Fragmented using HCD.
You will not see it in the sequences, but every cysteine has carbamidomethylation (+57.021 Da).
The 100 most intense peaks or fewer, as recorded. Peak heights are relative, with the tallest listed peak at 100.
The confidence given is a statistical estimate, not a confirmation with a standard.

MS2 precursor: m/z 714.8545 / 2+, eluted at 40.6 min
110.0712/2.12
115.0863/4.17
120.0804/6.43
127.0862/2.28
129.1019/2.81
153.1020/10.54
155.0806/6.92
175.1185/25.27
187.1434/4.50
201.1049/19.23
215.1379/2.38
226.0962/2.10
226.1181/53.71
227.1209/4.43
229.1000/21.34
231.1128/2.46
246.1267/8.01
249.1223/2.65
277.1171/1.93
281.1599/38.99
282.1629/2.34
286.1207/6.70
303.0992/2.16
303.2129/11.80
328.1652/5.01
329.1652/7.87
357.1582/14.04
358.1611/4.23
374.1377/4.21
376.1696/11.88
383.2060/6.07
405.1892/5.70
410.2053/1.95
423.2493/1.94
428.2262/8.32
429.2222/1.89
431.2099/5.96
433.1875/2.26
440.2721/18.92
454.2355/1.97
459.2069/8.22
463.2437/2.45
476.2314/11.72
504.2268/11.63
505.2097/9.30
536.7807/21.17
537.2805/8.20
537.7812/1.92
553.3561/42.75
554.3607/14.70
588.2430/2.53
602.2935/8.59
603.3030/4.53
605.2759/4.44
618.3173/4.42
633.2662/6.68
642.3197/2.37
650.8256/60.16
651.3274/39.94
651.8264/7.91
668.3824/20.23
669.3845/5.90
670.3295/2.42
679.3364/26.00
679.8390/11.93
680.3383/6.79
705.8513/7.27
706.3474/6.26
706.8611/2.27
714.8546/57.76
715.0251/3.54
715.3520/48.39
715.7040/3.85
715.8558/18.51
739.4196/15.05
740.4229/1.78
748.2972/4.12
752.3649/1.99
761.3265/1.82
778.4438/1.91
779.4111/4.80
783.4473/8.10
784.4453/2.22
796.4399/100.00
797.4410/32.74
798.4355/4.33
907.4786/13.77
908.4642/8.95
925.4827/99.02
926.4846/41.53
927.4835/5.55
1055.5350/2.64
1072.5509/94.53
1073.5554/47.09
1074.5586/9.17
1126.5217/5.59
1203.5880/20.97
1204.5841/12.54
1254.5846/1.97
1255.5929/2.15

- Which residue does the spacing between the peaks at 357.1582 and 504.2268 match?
  The spacing comes out at 147.0686. That corresponds to phenylalanine (F), residue mass 147.0684.

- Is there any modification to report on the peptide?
  No reportable modification.

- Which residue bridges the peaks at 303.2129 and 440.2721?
  A residue mass of 137.0589, that of histidine (H), matches the observed gap of 137.0592.

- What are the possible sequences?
  AGPMFEGADIHKR (confident, 99%)

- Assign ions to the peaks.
  m/z 110.0712: imm. H
m/z 120.0804: imm. F
m/z 127.0862: int GP-CO
m/z 155.0806: int GP
m/z 175.1185: y1
m/z 201.1049: int PM-CO
m/z 226.1181: b3
m/z 227.1209: b3 13C
m/z 229.1000: int PM
m/z 249.1223: int FE-CO
m/z 277.1171: int FE
m/z 286.1207: int GPM
m/z 303.2129: y2
m/z 329.1652: a4
m/z 357.1582: b4
m/z 358.1611: b4 13C
m/z 376.1696: int PMF
m/z 423.2493: y3-NH3
m/z 433.1875: int GPMF
m/z 440.2721: y3
m/z 454.2355: y8-H2O²⁺
m/z 463.2437: y8²⁺
m/z 476.2314: a5
m/z 504.2268: b5
m/z 505.2097: int PMFE
m/z 536.7807: y9²⁺
m/z 537.2805: y9²⁺ 13C
m/z 537.7812: y9²⁺ 13C2
m/z 553.3561: y4
m/z 554.3607: y4 13C
m/z 602.2935: y10²⁺
m/z 605.2759: a6
m/z 633.2662: b6
m/z 650.8256: y11²⁺
m/z 651.3274: y11²⁺ 13C
m/z 651.8264: y11²⁺ 13C2
m/z 668.3824: y5
m/z 669.3845: y5 13C
m/z 670.3295: y12-H2O²⁺
m/z 679.3364: y12²⁺
m/z 679.8390: y12²⁺ 13C
m/z 680.3383: y12²⁺ 13C2
m/z 705.8513: precursor-H2O²⁺
m/z 706.3474: precursor-H2O²⁺ 13C
m/z 714.8546: precursor²⁺
m/z 715.3520: precursor²⁺ 13C
m/z 715.8558: precursor²⁺ 13C2
m/z 739.4196: y6
m/z 740.4229: y6 13C
m/z 761.3265: b8
m/z 779.4111: y7-NH3
m/z 796.4399: y7
m/z 797.4410: y7 13C
m/z 907.4786: y8-H2O
m/z 908.4642: y8-NH3
m/z 925.4827: y8
m/z 926.4846: y8 13C
m/z 927.4835: y8 13C2
m/z 1072.5509: y9
m/z 1073.5554: y9 13C
m/z 1074.5586: y9 13C2
m/z 1203.5880: y10
m/z 1204.5841: y10 13C
m/z 1254.5846: b12
m/z 1255.5929: b12 13C